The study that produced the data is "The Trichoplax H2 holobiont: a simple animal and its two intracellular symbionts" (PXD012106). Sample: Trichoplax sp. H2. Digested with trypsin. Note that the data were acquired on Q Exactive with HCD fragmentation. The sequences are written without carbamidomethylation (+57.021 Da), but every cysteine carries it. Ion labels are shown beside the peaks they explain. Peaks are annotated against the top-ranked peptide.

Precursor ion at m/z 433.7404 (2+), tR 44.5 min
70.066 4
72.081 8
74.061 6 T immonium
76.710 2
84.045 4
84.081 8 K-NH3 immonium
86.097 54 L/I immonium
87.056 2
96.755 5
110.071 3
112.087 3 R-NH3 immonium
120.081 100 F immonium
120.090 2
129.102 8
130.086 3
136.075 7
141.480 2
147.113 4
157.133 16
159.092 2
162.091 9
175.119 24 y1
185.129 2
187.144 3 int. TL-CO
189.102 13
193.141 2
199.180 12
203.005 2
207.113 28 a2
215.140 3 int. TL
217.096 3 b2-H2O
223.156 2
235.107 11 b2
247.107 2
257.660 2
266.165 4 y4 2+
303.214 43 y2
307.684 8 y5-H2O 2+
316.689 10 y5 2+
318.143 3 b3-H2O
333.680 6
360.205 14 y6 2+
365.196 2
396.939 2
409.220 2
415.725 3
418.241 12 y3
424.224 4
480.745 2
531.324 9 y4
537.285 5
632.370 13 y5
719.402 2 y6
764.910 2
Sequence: FSTLDKR (very high)
Mods: none | Monoisotopic mass: 865.4658 Da | Error: +0.6 ppm | Matched intensity: 72% | Bonds covered: 6 of 6 | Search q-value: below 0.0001 | Protein match: EF-hand domain-containing protein (TRIADDRAFT_33396, B3SCR0) | Location: 35-41 | Precursor neutral mass: 865.466 Da | Order not fixed by the main ion series: none